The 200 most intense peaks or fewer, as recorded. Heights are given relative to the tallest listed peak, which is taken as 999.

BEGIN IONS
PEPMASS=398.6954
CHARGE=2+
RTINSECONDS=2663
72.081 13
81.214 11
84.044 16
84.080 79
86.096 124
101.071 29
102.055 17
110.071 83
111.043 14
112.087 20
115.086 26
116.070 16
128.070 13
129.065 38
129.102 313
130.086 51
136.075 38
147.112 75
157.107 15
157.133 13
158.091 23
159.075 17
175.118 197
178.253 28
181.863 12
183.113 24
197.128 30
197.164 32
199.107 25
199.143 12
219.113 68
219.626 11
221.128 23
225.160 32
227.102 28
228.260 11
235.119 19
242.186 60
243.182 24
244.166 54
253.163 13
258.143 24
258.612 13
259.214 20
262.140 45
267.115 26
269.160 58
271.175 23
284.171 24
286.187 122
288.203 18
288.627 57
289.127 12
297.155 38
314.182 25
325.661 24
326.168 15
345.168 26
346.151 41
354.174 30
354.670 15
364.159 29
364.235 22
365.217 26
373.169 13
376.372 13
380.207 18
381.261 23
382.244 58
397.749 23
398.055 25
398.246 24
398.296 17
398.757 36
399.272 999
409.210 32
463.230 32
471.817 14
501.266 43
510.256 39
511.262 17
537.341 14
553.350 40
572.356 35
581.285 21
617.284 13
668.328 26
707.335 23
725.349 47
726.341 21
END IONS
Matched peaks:
- 147.112: y1
- 262.140: y2
- 409.210: y3
- 510.256: y4
- 581.285: y5
- 668.328: y6
- 725.349: y7
- 129.065: b2
- 129.102: y1-H2O
- 130.086: y1-NH3
- 325.661: y6-H2O 2+
- 707.335: y7-H2O
- 354.174: y7-H2O 2+
- 354.670: y7-NH3 2+
- 101.071: a2
- 84.080: imm K-NH3
- 511.262: y4 M+1
Proposed sequence: AGSATFDK (very strong, 99%)
Mods: none | Chemical formula: C34H53N9O13 | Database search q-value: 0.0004 | Observed mass: 795.376 Da | Residues the ladder does not order: none

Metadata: Sample conditions: organism: Saccharomyces cerevisiae. Protein digestion was performed with trypsin. Tandem mass spectra were obtained by HCD.